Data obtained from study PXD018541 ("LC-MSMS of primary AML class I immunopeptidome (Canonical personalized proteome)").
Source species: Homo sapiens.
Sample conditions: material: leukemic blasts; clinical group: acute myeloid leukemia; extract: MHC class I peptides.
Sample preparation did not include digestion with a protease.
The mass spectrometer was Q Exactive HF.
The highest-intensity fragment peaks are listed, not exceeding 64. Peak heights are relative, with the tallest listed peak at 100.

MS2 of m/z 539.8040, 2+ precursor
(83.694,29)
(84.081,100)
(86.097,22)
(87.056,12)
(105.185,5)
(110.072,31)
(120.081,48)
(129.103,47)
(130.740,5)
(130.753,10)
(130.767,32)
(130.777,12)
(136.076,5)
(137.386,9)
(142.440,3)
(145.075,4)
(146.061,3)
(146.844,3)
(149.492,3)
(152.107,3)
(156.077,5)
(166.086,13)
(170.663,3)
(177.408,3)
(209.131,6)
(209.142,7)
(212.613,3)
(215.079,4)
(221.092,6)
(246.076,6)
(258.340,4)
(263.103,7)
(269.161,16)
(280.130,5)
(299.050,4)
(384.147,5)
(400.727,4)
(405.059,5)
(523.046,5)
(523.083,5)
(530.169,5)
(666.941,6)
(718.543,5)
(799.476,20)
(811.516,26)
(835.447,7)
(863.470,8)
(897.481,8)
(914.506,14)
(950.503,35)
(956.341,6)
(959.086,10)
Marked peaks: immonium K-NH3 at 84.081; immonium L/I at 86.097; immonium N at 87.056; immonium F at 120.081; y(1) at 166.086; y(2)-NH3 at 263.103; y(2) at 280.130; b(7) at 799.476; y(7) at 863.470; y(8) at 950.503
Likeliest peptide: KSLRSLNNF
P(correct): 0.99
Modifications: none | Explained intensity: 41% | Cleavages seen: 4 of 8 | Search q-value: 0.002 | From protein: U4/U6 small nuclear ribonucleoprotein Prp4 (PRPF4, O43172) | Organism: Homo sapiens | Measured neutral mass: 1077.593 Da | Order taken from the database: L3-N7